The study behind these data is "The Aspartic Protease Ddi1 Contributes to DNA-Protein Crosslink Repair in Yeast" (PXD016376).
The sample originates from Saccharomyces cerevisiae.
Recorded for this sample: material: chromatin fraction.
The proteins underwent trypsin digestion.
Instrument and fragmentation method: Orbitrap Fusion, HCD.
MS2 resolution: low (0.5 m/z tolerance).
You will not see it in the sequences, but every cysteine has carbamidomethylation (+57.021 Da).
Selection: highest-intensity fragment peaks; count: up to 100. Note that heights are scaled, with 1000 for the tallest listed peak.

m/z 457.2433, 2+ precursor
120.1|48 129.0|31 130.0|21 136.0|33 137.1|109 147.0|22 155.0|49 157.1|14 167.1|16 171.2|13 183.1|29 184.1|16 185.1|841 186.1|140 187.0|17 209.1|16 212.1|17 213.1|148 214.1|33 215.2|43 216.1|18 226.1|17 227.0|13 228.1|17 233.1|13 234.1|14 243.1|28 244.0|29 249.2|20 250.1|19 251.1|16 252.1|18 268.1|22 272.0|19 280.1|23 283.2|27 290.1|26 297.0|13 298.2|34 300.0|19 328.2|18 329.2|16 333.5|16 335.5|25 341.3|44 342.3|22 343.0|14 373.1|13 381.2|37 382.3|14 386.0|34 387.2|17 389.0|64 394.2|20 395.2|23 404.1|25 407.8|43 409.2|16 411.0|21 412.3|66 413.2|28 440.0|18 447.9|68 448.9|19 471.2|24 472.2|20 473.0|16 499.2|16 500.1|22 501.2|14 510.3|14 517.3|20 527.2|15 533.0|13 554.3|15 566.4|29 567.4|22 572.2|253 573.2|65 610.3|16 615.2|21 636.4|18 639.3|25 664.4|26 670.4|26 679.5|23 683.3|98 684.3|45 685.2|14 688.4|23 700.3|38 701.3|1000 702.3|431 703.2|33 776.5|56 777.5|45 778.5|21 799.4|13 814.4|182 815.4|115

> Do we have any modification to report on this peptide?
Yes, the peptide bears a heavy SILAC label on R7.

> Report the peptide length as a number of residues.
7 residues in total.

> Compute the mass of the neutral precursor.
Neutral mass: 912.472 Da; formula: (m/z − 1.00728) × 2.

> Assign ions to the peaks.
- 298.2: y2
- 412.3: y3
- 572.2: y4
- 701.3: y5
- 814.4: y6
- 213.1: b2
- 394.2: y3-18
- 395.2: y3-17
- 683.3: y5-18
- 185.1: y1 or a2
- 573.2: y4 13C
- 702.3: y5 13C
- 815.4: y6 13C

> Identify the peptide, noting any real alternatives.
- VIECNIR[Label:13C(6)15N(4)] - 99%